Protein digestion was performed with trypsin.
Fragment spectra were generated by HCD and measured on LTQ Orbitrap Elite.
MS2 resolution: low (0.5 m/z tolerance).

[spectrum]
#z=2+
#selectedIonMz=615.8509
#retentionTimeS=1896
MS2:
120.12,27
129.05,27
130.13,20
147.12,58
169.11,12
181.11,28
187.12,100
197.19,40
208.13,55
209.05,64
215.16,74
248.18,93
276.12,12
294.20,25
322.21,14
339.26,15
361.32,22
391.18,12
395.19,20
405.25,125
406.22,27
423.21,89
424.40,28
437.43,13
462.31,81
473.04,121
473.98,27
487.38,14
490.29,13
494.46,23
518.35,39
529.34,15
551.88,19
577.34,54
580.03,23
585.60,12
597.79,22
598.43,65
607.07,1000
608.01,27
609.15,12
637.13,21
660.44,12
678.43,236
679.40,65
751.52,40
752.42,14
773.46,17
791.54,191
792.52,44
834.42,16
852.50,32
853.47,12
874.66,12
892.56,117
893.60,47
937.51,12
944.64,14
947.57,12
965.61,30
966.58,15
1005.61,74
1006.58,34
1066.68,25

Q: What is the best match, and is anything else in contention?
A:
1. QPLTLTDTLTK [confident, 99%]

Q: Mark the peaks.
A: 129.05 = y1-H2O, 147.12 = y1, 208.13 = b2-H2O, 209.05 = b2-NH3, 248.18 = y2, 361.32 = y3, 423.21 = b4-NH3, 424.40 = b4-NH3 M+1, 462.31 = y4, 577.34 = y5, 607.07 = prec-H2O++, 678.43 = y6, 679.40 = y6 M+1, 751.52 = b7-H2O, 791.54 = y7, 792.52 = y7 M+1, 852.50 = b8-H2O, 892.56 = y8, 893.60 = y8 M+1, 965.61 = b9-H2O, 1005.61 = y9, 1006.58 = y9 M+1, 1066.68 = b10-H2O

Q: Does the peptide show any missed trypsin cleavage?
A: No site was missed.

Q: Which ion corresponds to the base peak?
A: Ion: prec-H2O++. m/z: 607.07. Corresponds to the whole peptide after loss of water.

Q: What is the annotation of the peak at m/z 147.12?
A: The peak at m/z 147.12 is assigned to y1, which represents the last residue (K), charge 1+.